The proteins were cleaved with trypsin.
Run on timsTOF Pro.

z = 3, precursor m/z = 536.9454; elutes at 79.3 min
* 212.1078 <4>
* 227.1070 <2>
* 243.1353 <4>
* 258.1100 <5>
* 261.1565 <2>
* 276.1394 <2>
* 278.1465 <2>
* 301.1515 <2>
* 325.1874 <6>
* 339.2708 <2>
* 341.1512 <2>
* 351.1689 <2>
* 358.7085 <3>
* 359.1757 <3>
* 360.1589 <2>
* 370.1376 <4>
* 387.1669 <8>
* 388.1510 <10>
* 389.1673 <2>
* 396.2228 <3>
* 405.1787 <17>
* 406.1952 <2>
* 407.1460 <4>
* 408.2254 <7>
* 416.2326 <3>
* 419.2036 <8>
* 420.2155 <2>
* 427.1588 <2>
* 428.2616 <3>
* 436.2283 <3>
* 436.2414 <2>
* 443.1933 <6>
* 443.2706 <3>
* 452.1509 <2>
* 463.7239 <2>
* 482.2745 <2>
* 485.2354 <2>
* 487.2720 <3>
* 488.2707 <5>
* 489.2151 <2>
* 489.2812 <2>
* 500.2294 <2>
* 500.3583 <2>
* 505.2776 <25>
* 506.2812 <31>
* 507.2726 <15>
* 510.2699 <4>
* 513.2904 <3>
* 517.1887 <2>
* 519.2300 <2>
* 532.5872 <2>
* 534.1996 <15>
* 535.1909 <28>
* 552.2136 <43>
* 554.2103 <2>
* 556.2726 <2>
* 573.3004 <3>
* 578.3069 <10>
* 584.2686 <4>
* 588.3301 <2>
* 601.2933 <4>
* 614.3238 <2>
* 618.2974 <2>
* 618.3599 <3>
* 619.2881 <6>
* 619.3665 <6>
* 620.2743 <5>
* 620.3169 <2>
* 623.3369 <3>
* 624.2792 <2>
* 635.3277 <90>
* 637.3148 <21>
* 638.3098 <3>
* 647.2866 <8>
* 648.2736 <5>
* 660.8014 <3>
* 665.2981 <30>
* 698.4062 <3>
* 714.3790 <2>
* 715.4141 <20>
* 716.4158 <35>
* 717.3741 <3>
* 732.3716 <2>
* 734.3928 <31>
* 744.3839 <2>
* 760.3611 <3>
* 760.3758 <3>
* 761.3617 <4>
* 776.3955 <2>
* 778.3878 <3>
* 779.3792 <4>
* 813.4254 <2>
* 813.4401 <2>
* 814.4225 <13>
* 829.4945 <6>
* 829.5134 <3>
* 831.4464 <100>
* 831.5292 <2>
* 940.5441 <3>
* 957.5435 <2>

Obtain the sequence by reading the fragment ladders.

Since the precursor at m/z 536.9454 has charge 3+, its neutral mass is 1607.814 Da.

y ladder (C-terminus first), start = water + proton (19.018):
y ion 436.2283: +417.2105 = residues left unassigned
y ion 507.2726: +71.0443 = A
y ion 578.3069: +71.0343 = A
y ion 635.3277: +57.0208 = G
y ion 734.3928: +99.0651 = V
y ion 831.4464: +97.0536 = P
Remaining mass between the last y ion and MH+: 777.38 = residues left unassigned

Starting from a proton (1.007), the b series reads from the N-terminus:
b2 258.1100: +257.1027 = perhaps A + W, or E + Q (order unknown)
b3 405.1787: +147.0687 = F
b4 552.2136: +147.0349 = M(+15.99)
b5 665.2981: +113.0845 = L/I
b6 778.3878: +113.0897 = L/I

The steps fix [257.1027]FM[+15.9949]LLPVGAA[417.2105], where a mass stands for residues that they leave open. L stands for leucine or isoleucine, which have the same mass.

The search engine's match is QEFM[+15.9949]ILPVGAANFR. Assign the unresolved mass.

QE accounts for the 257.1027 gap (calc. 257.101).
NFR accounts for the 417.2105 gap (calc. 417.212).
Peptide mass: 1607.813 Da (calculated).

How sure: 0.99
Peak assignments: 436.23 y3 | 507.27 y4 | 578.31 y5 | 635.33 y6 | 734.39 y7 | 831.45 y8 | 416.23 y8++ | 258.11 b2 | 405.18 b3 | 552.21 b4 | 665.30 b5 | 778.39 b6 | 419.20 y3-NH3 | 618.30 y6-NH3 | 717.37 y7-NH3 | 814.42 y8-NH3 | 732.37 y13-NH3++ | 387.17 b3-H2O | 388.15 b3-NH3 | 534.20 b4-H2O | 535.19 b4-NH3 | 647.29 b5-H2O | 648.27 b5-NH3 | 760.38 b6-H2O | 761.36 b6-NH3 | 325.19 internal PVGA | 396.22 internal PVGAA | 510.27 internal PVGAAN